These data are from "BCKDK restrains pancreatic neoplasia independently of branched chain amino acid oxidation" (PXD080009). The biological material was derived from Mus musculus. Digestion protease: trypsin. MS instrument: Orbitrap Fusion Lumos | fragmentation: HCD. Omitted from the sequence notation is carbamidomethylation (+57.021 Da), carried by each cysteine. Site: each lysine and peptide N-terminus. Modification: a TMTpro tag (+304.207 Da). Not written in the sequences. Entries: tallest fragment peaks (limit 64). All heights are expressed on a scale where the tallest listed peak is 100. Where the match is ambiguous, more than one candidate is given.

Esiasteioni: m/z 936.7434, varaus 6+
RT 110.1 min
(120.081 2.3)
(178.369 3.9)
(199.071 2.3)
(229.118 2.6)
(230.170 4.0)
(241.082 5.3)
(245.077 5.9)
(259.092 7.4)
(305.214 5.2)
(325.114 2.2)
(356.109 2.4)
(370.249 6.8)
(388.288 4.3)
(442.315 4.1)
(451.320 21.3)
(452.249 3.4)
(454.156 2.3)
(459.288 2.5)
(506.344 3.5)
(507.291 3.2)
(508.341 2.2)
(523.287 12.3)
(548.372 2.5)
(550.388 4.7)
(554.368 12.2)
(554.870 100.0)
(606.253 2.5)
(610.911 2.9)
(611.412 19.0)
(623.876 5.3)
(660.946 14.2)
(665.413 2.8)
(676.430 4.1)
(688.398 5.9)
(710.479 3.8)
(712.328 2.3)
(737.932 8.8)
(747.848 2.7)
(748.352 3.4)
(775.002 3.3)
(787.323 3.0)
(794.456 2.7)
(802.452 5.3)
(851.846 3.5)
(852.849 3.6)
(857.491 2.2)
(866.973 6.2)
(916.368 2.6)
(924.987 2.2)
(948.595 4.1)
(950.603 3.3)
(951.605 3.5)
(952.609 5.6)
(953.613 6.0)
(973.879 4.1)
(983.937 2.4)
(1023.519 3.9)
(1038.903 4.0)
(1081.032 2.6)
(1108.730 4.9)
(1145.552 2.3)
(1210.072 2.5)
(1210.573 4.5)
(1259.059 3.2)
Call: M[Oxidation]APPPKEVEEDS[Phospho]EDEEMS[Phospho]EDEDDS[Phospho]S[Phospho]GEEEVVIPQKK
Confidence: 90%
Mods: oxidation on M1, phosphorylation on S12, phosphorylation on S18, phosphorylation on S24 and phosphorylation on S25
Formula: C198[13C]28H364N44[15N]8O99P4S2
Error: +0.5 ppm
Explained intensity: 69%
Cleavages seen: 16 of 35
Observed mass: 5614.417 Da
Order not shown by the fragments: P3-K6, D11-E16, M17-E28
Interpreted peaks: {"229.118": "internal EV", "241.082": "internal EE-18", "245.077": "internal ED", "259.092": "internal EE", "305.214": "cleaved tag", "370.249": "y4^3", "442.315": "y2^2", "451.320": "y1", "452.249": "b1", "459.288": "b2-64", "506.344": "y3^2", "523.287": "b2", "554.870": "y4^2", "611.412": "y5^2", "623.876": "b6^2", "660.946": "y6^2", "688.398": "b7^2", "710.479": "y7^2", "737.932": "b8^2", "775.002": "y8^2", "802.452": "b9^2", "866.973": "b10^2", "1023.519": "b13-98^2", "1081.032": "b14-98^2", "1108.730": "y4", "1145.552": "b15-98^2", "1210.072": "b16-98^2", "1210.573": "b16-98^2 13C", "1259.059": "b16^2"}